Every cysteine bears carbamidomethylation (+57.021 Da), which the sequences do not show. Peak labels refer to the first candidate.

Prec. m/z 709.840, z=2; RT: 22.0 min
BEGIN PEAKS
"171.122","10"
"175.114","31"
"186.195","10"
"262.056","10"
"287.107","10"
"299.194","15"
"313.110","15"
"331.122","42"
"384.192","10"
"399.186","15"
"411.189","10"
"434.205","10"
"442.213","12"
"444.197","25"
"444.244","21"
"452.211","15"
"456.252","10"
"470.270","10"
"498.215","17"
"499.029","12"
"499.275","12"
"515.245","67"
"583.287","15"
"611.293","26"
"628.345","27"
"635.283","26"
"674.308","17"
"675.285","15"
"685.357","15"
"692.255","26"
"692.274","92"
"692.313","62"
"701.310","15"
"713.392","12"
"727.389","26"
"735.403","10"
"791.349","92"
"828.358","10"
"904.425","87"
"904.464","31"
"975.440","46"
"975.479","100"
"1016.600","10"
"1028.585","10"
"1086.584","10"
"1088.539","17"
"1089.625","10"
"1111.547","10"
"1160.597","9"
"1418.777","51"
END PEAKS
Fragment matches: [(175.114, "y1 +R"), (692.274, "y6"), (791.349, "y7 +V"), (904.425, "y8 +L"), (975.479, "y9 +A"), (1088.539, "y10 +L"), (331.122, "b3 +DTN"), (444.197, "b4 +L"), (515.245, "b5 +A"), (727.389, "b7 +LV"), (313.110, "b3-H2O"), (498.215, "b5-NH3"), (611.293, "b6-NH3"), (1111.547, "b11-H2O"), (701.310, "precursor-NH3^2")]
Putative peptide: DTNLALVGSEEDR
Match confidence: 0.90
Alternative assignments: none in contention
Calculated mass: 1417.6685 Da; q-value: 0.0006; Measured neutral mass: 1417.665 Da; Order not fixed by the main ion series: D1-N3, G8-D12

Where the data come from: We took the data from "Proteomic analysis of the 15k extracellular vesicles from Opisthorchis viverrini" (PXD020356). Sampled organism(s): Opisthorchis viverrini. Enzyme: trypsin. MS instrument: TripleTOF 6600.